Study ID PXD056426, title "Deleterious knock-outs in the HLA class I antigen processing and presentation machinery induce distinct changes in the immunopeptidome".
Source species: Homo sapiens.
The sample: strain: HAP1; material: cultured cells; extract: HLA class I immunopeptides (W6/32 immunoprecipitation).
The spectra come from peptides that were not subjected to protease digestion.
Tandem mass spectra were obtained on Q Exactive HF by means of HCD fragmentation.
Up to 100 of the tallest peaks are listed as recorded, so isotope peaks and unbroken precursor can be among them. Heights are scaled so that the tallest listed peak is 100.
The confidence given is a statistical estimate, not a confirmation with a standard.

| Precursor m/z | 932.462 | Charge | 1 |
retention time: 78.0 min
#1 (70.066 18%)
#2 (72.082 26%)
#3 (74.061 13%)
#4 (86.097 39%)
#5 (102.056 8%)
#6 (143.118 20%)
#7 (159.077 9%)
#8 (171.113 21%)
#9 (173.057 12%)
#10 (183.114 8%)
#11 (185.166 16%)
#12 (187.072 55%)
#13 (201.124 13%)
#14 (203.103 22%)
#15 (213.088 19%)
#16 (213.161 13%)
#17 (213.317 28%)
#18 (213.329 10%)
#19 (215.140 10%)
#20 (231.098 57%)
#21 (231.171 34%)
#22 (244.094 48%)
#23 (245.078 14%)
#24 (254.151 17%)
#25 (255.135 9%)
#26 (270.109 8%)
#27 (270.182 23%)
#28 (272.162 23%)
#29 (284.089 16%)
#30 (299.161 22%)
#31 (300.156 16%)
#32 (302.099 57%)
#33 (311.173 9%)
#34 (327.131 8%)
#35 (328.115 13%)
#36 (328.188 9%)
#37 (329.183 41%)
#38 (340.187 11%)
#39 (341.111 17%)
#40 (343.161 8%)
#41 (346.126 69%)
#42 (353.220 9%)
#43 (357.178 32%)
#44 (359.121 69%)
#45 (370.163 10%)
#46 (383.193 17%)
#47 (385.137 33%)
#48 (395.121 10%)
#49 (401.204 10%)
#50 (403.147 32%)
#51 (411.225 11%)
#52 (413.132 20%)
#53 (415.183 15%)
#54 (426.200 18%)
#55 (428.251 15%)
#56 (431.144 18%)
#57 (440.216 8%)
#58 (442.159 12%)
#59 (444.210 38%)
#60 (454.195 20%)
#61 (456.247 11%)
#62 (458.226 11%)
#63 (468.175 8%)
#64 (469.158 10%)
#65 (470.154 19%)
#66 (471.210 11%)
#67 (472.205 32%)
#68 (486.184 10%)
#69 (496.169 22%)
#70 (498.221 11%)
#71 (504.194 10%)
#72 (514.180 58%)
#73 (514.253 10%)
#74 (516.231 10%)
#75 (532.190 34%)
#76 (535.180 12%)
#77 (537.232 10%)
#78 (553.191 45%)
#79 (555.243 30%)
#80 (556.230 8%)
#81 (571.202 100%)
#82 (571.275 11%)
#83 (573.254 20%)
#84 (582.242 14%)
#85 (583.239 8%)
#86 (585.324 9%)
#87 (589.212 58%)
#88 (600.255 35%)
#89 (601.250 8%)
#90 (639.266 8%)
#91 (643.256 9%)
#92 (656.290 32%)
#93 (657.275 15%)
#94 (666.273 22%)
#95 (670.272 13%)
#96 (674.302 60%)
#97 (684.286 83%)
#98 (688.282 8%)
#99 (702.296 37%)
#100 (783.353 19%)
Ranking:
1. TEDGEGIVI, 99%
Elemental formula: C39H65N9O17
Calculated monoisotopic mass: 931.4498 Da
Share of listed intensity explained: 49%
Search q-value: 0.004
Residues the ladder does not order: T1-E2, V8-I9
What each peak is:
mz,ion
72.082,imm V
74.061,a1
86.097,imm L/I
102.056,imm E
203.103,a2
213.161,y2-H2O
231.098,b2
231.171,y2
244.094,internal-GEG
270.182,internal-GIV
284.089,internal-EDG-H2O
300.156,internal-EGI
302.099,internal-EDG
346.126,b3
357.178,internal-GEGI
359.121,internal-DGEG
385.137,b4-H2O
403.147,b4
431.144,internal-EDGE
504.194,a5
514.180,b5-H2O
532.190,b5
571.202,b6-H2O
589.212,b6
674.302,a7
684.286,b7-H2O
702.296,b7
783.353,b8-H2O